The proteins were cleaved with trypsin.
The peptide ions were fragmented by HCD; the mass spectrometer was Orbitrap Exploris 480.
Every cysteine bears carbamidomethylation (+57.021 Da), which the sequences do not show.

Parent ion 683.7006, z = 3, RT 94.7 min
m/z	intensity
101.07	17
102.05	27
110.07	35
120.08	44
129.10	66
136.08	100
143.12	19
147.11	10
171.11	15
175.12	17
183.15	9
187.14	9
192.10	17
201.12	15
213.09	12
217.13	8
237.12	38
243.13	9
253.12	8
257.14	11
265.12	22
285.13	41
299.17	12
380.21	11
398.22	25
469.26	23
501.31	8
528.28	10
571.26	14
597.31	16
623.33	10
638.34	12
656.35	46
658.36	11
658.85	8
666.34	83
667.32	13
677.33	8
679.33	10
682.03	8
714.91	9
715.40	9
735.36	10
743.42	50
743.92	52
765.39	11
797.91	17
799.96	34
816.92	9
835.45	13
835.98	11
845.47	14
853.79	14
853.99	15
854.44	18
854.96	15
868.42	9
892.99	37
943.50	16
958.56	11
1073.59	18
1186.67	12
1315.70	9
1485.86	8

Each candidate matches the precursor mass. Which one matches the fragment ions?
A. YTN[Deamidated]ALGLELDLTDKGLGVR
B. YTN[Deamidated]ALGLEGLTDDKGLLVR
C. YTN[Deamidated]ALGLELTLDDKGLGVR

A, YTN[Deamidated]ALGLELDLTDKGLGVR.

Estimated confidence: probable, 95%
Peaks accounted for: 136.08 imm Y; 743.92 y14^2 isotope; 743.42 y14^2; 237.12 a2; 892.99 y17^2; 799.96 y15^2; 102.05 imm E; 265.12 b2; 1073.59 y10; 175.12 y1; 943.50 y18^2; 845.47 y8; 1186.67 y11; 658.36 y12^2; 958.56 y9; 1315.70 y12; 714.91 y13^2; 501.31 y5